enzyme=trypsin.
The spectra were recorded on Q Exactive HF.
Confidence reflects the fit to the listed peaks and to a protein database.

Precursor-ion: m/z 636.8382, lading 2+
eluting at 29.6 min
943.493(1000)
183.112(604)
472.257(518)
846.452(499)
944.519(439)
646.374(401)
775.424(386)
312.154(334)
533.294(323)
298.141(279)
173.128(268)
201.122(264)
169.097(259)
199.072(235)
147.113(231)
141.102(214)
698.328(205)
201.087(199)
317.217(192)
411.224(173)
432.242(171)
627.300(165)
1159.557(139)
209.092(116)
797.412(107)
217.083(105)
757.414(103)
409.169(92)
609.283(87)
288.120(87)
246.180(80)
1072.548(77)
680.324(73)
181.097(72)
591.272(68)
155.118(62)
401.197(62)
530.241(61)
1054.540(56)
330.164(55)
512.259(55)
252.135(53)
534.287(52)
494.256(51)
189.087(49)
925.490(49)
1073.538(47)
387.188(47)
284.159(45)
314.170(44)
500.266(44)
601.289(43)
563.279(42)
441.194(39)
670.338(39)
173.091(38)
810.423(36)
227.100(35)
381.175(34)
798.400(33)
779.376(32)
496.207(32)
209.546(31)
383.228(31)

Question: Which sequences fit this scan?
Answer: LSEPAELTDAVK
Confidence in the match: almost certain
Runners-up: none

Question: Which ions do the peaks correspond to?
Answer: 141.102: int. PA-CO, 147.113: y(1), 169.097: int. PA, 173.091: int. AE-CO, 173.128: a(2), 183.112: b(2)-H2O, 189.087: int. SE-CO, 199.072: int. SE-H2O, 201.087: int. AE, 201.122: b(2), 209.092: int. EP-H2O, 217.083: int. SE, 227.100: int. EP, 246.180: y(2), 288.120: int. TDA, 312.154: b(3)-H2O, 314.170: int. AEL, 317.217: y(3), 330.164: b(3), 387.188: int. TDAV, 411.224: int. PAEL, 432.242: y(4), 472.257: y(9) 2+, 533.294: y(5), 609.283: b(6)-H2O, 627.300: b(6), 646.374: y(6), 757.414: y(7)-H2O, 775.424: y(7), 846.452: y(8), 925.490: y(9)-H2O, 1054.540: y(10)-H2O, 1072.548: y(10)

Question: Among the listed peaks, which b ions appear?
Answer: b2, b3 and b6.

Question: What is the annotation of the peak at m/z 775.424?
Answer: The m/z 775.424 peak is y(7), meaning the last 7 residues (ELTDAVK), charge 1+.

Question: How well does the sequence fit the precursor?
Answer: Calculation gives m/z 636.8377, hence an error of +0.7 ppm.

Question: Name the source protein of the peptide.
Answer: Prostate-specific antigen (KLK3, P07288), residues 126 to 137.